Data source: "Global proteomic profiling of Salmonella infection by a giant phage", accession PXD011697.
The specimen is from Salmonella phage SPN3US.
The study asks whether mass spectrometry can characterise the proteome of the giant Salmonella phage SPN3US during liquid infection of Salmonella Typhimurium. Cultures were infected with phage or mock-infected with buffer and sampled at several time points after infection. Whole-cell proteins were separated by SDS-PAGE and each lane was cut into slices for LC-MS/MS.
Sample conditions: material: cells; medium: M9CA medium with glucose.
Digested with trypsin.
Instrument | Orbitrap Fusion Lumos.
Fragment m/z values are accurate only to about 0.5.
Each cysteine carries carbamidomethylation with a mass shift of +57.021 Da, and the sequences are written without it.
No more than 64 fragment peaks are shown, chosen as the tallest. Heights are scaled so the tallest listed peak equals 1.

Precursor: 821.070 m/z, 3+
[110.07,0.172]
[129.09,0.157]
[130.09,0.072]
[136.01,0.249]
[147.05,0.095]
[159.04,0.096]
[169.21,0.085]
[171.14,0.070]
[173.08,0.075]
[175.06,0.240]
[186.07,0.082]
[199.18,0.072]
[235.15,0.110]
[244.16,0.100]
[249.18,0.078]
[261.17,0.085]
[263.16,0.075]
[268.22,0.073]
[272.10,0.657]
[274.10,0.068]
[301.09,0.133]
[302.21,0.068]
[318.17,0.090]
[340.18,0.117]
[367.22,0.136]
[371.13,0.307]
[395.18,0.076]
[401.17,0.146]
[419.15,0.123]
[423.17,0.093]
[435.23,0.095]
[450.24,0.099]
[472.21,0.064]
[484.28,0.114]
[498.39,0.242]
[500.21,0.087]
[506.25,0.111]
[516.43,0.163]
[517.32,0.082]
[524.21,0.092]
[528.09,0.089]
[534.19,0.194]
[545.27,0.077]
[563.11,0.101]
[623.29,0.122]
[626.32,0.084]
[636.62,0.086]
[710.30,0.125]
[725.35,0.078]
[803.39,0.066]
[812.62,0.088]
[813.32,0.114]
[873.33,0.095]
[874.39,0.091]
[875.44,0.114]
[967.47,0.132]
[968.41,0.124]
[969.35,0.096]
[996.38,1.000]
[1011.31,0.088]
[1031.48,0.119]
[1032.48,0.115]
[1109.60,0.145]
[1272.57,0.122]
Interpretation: SLGHEVTGSDANVYPPM(+15.99)STLLEK
Confidence: 0.90
Modifications: oxidation on M17; Monoisotopic mass: 2460.1843 Da; Bonds covered: 7 of 22; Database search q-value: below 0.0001; Measured neutral mass: 2460.188 Da
Assigned peaks: 371.13 (y3-H2O) | 136.01 (Imm-Y) | 110.07 (Imm-H) | 516.43 (y9++) | 129.09 (y1-H2O) | 367.22 (a4) | 623.29 (b6) | 1031.48 (y9) | 484.28 (y4-H2O) | 813.32 (b16++) | 506.25 (b5-H2O) | 147.05 (y1) | 524.21 (b5) | 528.09 (b11++) | 395.18 (b4) | 173.08 (a2)